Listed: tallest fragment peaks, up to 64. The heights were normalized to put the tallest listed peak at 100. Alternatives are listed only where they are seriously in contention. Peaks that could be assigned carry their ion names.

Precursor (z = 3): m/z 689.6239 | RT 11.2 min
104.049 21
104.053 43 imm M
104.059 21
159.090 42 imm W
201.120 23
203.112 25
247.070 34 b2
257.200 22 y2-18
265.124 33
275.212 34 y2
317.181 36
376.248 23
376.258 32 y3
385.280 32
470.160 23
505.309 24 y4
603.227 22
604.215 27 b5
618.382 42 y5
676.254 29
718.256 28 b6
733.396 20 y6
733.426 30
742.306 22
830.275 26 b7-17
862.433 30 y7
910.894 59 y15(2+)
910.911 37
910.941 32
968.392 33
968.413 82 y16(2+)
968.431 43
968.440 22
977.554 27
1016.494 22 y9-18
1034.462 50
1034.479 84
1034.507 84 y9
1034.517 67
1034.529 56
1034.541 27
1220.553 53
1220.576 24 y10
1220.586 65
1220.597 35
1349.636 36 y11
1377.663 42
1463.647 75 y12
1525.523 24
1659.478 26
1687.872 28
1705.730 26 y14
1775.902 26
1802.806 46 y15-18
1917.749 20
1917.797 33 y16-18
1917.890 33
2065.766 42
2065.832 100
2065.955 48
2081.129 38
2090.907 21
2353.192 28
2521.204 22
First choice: MDDNQNEWGDEDLETKK (near certain, 99%)
Formula: C84H127N23O36S
Calculated mass: 2065.8535 Da
Matched intensity: 38%
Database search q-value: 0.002
Protein match: Neurogenic locus notch homolog protein 1 (NOTCH1, P46531)
Precursor neutral mass: 2065.850 Da
Residues the ladder does not order: N4-Q5, G9-D10

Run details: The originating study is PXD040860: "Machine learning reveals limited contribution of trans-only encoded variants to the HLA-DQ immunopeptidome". Species: Homo sapiens. Sample details: run type: fraction series; strain: IHW09004; material: HLA-homozygous B lymphoblastoid cells; medium: RPMI with 15% fetal bovine serum and sodium pyruvate; extract: HLA-DQ-bound peptides (SPVL3 antibody affinity eluate); fraction: RP-HPLC fraction 18. Undigested sample; no protease applied. Measurements were performed with TripleTOF 5600 as the instrument.